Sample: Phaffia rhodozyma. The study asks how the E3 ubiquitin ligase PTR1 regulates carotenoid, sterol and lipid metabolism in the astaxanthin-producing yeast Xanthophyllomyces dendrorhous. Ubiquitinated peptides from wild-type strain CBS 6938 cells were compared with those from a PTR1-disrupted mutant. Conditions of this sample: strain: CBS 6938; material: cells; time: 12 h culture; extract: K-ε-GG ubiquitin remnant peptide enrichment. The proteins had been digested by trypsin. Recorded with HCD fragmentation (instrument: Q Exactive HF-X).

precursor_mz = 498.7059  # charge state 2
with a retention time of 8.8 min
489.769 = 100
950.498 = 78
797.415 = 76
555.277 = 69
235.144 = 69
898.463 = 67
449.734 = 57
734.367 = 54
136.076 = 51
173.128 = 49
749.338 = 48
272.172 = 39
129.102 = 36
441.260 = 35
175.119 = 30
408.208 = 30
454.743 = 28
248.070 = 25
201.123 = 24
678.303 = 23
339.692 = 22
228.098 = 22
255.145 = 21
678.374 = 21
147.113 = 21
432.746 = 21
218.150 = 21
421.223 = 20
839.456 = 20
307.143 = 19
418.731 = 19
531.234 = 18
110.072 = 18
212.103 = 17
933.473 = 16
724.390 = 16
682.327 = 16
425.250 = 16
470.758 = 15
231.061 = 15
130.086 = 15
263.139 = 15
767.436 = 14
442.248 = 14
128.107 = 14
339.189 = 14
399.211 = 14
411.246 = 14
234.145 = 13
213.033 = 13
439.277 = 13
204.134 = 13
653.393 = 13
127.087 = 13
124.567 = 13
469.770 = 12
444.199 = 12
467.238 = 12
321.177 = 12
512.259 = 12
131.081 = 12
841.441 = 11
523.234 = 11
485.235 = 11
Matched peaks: [(147.113, "y1"), (307.143, "y2"), (444.199, "y3"), (531.234, "y4"), (678.303, "y5"), (749.338, "y6"), (248.070, "b2"), (129.102, "y1-H2O"), (130.086, "y1-NH3"), (110.072, "H immonium")]
Interpretation: SC(cam)AFSHC(cam)K
ID confidence: 0.90
Modifications: carbamidomethylation on C2 and carbamidomethylation on C7
Chemical formula: C40H61N13O13S2
Monoisotopic mass: 995.3953 Da
Precursor mass error: +1.9 ppm
Backbone bonds with an ion: 6 of 7
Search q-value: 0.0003
Protein: CLASP N-terminal domain (A0A0F7SGI0)
Position in protein: 482-489
Organism: Phaffia rhodozyma
Neutral mass: 995.397 Da
Residues the ladder does not order: S1-C2